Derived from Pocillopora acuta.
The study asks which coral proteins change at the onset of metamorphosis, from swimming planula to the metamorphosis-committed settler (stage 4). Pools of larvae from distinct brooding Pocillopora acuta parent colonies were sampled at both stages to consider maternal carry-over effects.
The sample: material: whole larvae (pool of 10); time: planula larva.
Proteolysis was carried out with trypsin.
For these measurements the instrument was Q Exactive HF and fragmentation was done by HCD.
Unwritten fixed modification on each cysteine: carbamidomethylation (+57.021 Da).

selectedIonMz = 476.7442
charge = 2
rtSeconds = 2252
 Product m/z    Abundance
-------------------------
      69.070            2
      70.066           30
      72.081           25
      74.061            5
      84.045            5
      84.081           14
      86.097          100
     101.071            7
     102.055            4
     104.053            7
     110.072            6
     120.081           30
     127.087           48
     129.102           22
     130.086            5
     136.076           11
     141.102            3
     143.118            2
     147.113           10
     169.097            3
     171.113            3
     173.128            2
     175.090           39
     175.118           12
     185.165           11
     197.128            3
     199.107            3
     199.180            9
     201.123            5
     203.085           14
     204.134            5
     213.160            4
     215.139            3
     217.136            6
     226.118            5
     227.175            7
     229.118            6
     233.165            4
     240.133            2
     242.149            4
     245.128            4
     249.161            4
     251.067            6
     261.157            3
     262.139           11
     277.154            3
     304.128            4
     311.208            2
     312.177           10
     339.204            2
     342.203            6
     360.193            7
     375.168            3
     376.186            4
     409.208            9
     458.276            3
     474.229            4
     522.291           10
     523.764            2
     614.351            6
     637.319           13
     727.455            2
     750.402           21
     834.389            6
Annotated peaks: 147.113: y1, 262.139: y2, 409.208: y3, 522.291: y4, 637.319: y5, 750.402: y6, 203.085: b2, 129.102: y1-H2O, 130.086: y1-NH3, 175.090: a2, 201.123: internal-LD-CO, 229.118: internal-LD, 342.203: internal-LDL, 376.186: internal-DLF, 84.081: imm. K-NH3, 86.097: imm. L/I, 104.053: imm. M, 120.081: imm. F
First choice: AMLDLFDK (near certain)
Modified residues: none; Monoisotopic mass: 951.4736 Da; Error: +0.3 ppm; Bonds covered: 6 of 7; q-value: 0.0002; Precursor neutral mass: 951.474 Da; Residues whose order the peaks leave open: A1-M2